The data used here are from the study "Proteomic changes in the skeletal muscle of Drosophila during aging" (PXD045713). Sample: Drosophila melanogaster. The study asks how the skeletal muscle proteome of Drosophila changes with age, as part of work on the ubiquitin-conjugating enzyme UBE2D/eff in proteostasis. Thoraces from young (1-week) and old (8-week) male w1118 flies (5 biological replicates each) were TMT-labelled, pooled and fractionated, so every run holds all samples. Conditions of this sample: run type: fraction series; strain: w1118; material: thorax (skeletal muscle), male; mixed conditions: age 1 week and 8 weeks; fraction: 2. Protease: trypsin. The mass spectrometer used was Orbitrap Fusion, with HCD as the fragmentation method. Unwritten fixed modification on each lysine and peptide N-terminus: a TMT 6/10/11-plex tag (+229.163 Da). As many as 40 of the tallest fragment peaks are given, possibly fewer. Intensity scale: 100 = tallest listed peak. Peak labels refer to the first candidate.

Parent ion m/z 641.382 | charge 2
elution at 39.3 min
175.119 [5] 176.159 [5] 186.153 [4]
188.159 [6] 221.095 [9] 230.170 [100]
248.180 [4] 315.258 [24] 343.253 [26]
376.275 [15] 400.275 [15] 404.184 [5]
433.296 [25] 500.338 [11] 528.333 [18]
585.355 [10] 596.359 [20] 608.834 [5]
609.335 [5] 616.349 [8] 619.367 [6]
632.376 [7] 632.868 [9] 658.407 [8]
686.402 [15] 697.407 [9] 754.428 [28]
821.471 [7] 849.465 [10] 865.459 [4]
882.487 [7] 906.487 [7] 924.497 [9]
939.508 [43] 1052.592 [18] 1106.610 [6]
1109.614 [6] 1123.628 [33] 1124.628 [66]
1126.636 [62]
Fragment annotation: 376.275 -> y1 +K, 433.296 -> y2 +G, 596.359 -> y3 +Y, 697.407 -> y4 +T, 754.428 -> y5 +G, 882.487 -> y6 +Q, 939.508 -> y7 +G, 343.253 -> b1 +L, 400.275 -> b2 +G, 528.333 -> b3 +Q, 585.355 -> b4 +G, 686.402 -> b5 +T, 849.465 -> b6 +Y, 906.487 -> b7 +G, 865.459 -> y6-NH3, 315.258 -> a1, 500.338 -> a3, 658.407 -> a5, 821.471 -> a6, 632.376 -> p-H2O^2, 632.868 -> p-NH3^2, 230.170 -> whole tag
Best candidate: LGQGTYGK [99%]
Chemical formula: C52[13C]8H98N12[15N]2O16; Calculated mass: 1280.7494 Da; Intensity explained: 61%; Bonds covered: 7 of 7; From protein: Nuak family kinase, isoform M (Nuak, A0A6H2EG35); Residues: 76-83; Protein's organism: Drosophila melanogaster